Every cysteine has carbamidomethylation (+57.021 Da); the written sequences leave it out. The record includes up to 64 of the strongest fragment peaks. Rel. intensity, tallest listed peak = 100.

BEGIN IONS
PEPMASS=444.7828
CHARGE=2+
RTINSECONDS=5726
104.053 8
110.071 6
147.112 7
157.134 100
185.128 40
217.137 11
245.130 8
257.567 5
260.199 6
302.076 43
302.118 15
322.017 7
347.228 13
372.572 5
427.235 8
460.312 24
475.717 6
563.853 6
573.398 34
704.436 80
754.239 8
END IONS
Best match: ALMLLSLK (99%)
Mods: none
Matched intensity: 75%
Bonds covered: 6 of 7
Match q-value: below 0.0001
Source protein: Phosphoglycerate dehydrogenase (BSQ49_04515, A0A3S6QNG4)
Residues: 4-11
Taxon: Liquorilactobacillus hordei
Peak labels: {"imm M": 104.053, "y1": 147.112, "a2": 157.134, "b2": 185.128, "internal-LM-CO": 217.137, "internal-LM": 245.130, "y2": 260.199, "y3": 347.228, "y4": 460.312, "y5": 573.398, "y6": 704.436}

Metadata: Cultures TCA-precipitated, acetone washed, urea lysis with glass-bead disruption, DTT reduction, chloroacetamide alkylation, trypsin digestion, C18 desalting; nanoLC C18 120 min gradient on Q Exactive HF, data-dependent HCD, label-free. Recorded for this sample: organism: Liquorilactobacillus hordei; strain: TMW 1.1822; material: whole culture cells; treatment: none (single culture); time: 10 hour; medium: water kefir medium. Digest: trypsin. Instrument used: Q Exactive HF. Fragmentation used: HCD.